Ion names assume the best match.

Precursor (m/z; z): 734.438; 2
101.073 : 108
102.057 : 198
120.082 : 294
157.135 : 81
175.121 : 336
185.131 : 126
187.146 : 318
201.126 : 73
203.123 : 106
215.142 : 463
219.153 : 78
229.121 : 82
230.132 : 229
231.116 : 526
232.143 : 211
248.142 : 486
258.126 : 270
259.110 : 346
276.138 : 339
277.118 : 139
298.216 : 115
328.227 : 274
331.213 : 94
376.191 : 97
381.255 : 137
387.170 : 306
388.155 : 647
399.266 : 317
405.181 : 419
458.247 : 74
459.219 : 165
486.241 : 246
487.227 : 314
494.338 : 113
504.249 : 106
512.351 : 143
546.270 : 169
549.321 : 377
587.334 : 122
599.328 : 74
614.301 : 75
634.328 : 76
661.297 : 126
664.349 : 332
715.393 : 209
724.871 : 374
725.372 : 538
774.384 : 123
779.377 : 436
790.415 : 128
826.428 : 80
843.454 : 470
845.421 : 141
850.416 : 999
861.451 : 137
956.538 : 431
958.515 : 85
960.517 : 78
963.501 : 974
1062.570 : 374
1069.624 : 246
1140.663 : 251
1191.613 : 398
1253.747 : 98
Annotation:
175.121	y1
232.143	y2
331.213	y3
587.334	y5
715.393	y6
843.454	y7
956.538	y8
1069.624	y9
1140.663	y10
1253.747	y11
215.142	b2
328.227	b3
399.266	b4
512.351	b5
826.428	y7-NH3
381.255	b4-H2O
494.338	b5-H2O
187.146	a2
298.216	int(LLA)
101.073	imm. Q
Proposed peptide: TLLALIQQQQVGR (0.90)
Modified residues: none | Monoisotopic mass: 1466.8569 Da | Intensity explained: 28% | Cleavages seen: 10 of 12 | Protein's organism: Leuconostoc gelidum | Neutral mass: 1466.861 Da | Stretches of unproven order: T1-L2

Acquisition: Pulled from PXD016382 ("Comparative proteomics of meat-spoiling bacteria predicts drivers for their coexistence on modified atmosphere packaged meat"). Sample conditions: material: bacterial cells; medium: meat simulation medium; time: exponential growth phase. The peptides result from digestion with trypsin. The peptide ions were fragmented by HCD; the mass spectrometer was Q Exactive HF-X.